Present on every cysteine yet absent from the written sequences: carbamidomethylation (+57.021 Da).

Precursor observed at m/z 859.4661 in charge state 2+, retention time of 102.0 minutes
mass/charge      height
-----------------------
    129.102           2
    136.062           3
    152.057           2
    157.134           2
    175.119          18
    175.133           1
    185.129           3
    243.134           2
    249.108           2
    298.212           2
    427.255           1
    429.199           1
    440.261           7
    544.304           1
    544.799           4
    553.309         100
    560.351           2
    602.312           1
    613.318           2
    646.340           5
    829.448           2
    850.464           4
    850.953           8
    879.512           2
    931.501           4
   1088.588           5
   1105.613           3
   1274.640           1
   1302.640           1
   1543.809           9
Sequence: ALLEADPEYRGSLKR
Posterior probability: 99%
PTMs: none
Chemical formula: C75H124N22O24
Calculated monoisotopic mass: 1716.9159 Da
Error: +1.0 ppm
Intensity explained: 93%
Bond coverage: 8 of 14
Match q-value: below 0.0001
From protein: Small ribosomal subunit protein uS9 (rpsI, P66645)
Protein's organism: Staphylococcus aureus
Peak labels: 175.12 is y1; 560.35 is y5; 879.51 is y7; 440.26 is y7^2+; 1105.61 is y9; 553.31 is y9^2+; 646.34 is y11^2+; 185.13 is b2; 298.21 is b3; 427.26 is b4; 613.32 is b6; 1302.64 is b12; 1543.81 is b14; 1088.59 is y9-NH3; 544.30 is y9-H2O^2+; 544.80 is y9-NH3^2+; 602.31 is y10-NH3^2+; 1274.64 is y11-NH3; 157.13 is a2; 850.46 is prec-H2O^2+; 850.95 is prec-NH3^2+; 243.13 is internal LE; 429.20 is internal LEAD

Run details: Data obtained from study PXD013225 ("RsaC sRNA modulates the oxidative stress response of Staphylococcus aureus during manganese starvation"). The sample under study is from Staphylococcus aureus. Conditions of this sample: material: cytoplasmic proteins; method: label-free nanoLC-MS/MS. Cleaved with trypsin.